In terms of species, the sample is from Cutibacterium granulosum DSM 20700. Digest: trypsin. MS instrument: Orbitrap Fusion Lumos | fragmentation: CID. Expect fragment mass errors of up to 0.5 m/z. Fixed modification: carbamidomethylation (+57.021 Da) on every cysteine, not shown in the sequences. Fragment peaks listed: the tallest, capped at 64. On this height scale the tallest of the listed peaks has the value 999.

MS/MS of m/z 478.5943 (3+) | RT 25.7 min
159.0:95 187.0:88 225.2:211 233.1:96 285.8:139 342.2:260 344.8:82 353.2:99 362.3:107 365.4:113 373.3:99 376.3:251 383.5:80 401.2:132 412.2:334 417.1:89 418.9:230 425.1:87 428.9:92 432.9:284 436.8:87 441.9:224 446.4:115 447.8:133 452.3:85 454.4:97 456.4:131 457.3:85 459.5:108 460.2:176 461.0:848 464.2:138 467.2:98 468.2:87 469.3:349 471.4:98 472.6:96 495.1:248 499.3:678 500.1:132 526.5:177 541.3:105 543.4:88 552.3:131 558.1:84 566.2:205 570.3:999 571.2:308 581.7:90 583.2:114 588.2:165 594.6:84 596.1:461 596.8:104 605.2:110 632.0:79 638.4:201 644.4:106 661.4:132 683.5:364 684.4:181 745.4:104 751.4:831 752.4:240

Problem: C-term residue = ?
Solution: K = lysine.

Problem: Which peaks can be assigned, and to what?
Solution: y4 at 412.2, y5 at 499.3, y6 at 570.3, y6++ at 285.8, y7 at 683.5, y7++ at 342.2, y10++ at 541.3, b2 at 225.2, b3 at 353.2, b4 at 452.3, b5 at 638.4, b6 at 751.4, b6++ at 376.3, b7++ at 432.9, b12++ at 644.4, y6 iso1 at 571.2, y7 iso1 at 684.4, b6 iso1 at 752.4

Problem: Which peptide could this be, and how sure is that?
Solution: SHQVWLIASGAHK, probability 99%